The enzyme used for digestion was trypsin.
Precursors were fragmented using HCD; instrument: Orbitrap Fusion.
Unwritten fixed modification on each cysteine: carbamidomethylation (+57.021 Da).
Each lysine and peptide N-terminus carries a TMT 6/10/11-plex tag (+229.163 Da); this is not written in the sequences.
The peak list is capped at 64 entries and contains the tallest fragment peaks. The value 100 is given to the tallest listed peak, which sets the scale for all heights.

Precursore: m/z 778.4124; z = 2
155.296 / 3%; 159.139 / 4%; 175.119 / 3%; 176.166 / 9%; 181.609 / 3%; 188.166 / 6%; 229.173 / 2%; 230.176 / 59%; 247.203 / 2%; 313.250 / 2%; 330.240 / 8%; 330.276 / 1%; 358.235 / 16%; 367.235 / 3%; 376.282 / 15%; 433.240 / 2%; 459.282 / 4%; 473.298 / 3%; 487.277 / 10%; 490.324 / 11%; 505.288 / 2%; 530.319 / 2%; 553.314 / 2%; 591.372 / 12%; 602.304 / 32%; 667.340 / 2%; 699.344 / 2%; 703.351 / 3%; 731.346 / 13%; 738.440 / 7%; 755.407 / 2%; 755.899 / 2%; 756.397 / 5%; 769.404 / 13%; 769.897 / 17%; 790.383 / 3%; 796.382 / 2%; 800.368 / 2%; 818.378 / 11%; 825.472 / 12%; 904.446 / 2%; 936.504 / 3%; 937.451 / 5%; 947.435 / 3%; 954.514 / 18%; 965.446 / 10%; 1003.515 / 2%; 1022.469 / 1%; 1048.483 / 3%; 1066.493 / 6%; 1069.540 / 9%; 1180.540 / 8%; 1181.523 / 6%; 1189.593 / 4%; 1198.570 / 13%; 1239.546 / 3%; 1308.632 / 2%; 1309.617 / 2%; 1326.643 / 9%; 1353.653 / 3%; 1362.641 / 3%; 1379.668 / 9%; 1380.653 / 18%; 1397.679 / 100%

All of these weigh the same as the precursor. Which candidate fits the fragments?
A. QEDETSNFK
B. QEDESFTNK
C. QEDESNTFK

Candidate B.

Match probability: 99%
Peaks accounted for:
a1: 330.240
b1: 358.235
y1: 376.282
a2: 459.282
y2-NH3: 473.298
b2: 487.277
y2: 490.324
y3: 591.372
b3: 602.304
a4: 703.351
b4: 731.346
y4: 738.440
precursor-H2O^2+: 769.404
precursor-NH3^2+: 769.897
a5: 790.383
b5-H2O: 800.368
b5: 818.378
y5: 825.472
y6-H2O: 936.504
a6: 937.451
b6-H2O: 947.435
y6: 954.514
b6: 965.446
b7-H2O: 1048.483
b7: 1066.493
y7: 1069.540
b8: 1180.540
y8: 1198.570